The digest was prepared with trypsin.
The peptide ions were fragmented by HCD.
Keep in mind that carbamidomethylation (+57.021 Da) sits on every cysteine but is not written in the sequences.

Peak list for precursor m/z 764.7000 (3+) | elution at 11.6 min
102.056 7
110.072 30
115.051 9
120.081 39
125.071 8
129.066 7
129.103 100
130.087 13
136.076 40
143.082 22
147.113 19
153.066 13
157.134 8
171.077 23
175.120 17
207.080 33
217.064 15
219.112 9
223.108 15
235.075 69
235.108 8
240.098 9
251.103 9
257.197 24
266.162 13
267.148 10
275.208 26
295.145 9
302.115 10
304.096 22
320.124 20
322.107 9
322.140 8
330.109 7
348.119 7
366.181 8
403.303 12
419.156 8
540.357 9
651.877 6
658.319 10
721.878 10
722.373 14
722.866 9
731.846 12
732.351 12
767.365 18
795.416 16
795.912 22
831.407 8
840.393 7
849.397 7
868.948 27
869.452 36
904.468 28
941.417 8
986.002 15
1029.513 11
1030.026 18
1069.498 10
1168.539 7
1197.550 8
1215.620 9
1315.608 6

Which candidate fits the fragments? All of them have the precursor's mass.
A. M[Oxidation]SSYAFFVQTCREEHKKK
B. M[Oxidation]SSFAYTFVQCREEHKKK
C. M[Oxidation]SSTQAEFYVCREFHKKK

Option A.

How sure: secure
Ions assigned: imm. E 102.056; imm. H 110.072; imm. F 120.081; y1-H2O 129.103; y1-NH3 130.087; imm. Y 136.076; y1 147.113; b2-CH4SO 171.077; a2 207.080; b2-H2O 217.064; internal AF 219.112; internal SY-CO 223.108; b2 235.075; internal YA 235.108; internal SY 251.103; y2-H2O 257.197; internal HK 266.162; internal FF-CO 267.148; y2 275.208; internal FF 295.145; b3-H2O 304.096; b3 322.107; internal SYA 322.140; internal AFF 366.181; y3 403.303; y4 540.357; y11++ 721.878; y12++ 795.416; y12++ isotope 795.912; y13++ 868.948; y13++ isotope 869.452; y14++ 904.468; y15++ 986.002; y16++ 1029.513; y9 1215.620